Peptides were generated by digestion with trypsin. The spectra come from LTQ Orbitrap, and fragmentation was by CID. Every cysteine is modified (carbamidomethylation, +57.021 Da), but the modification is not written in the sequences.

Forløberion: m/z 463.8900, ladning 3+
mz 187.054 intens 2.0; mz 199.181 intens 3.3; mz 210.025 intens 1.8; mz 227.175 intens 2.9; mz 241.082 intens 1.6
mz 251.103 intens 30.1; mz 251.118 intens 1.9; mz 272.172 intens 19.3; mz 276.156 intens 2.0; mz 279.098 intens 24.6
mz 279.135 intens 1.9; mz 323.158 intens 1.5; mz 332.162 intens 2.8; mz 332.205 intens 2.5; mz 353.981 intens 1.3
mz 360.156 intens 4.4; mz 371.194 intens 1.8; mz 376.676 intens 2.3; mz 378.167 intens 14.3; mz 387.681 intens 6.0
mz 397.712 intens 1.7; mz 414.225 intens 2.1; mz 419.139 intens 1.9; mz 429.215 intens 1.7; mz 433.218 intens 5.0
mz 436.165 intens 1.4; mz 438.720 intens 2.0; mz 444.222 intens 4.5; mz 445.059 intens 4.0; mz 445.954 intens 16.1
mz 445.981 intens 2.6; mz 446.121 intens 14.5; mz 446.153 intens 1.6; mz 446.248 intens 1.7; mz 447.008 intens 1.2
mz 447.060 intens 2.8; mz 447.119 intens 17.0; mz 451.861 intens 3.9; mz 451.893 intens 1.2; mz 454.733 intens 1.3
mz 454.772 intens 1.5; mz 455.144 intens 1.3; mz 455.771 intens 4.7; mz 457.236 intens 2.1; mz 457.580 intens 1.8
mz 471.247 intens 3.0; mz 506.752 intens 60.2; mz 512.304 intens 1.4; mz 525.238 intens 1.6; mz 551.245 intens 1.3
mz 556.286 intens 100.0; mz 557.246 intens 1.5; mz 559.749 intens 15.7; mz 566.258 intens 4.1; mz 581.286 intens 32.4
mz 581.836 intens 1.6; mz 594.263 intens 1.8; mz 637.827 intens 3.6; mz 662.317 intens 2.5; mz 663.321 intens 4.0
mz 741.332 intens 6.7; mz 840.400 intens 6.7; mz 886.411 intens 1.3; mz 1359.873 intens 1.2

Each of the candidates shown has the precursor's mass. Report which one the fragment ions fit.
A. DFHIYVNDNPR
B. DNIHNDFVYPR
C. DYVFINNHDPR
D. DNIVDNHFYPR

C, which is DYVFINNHDPR. Ion types: b and y; matched: 3 for A, 4 for B, 9 for C and 4 for D.

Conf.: 0.99
Labelled peaks: 251.103: a2, 272.172: y2, 279.098: b2, 360.156: b3-H2O, 371.194: y9+++, 376.676: y6++, 378.167: b3, 433.218: y7++, 506.752: y8++, 525.238: b4, 556.286: y9++, 559.749: b9++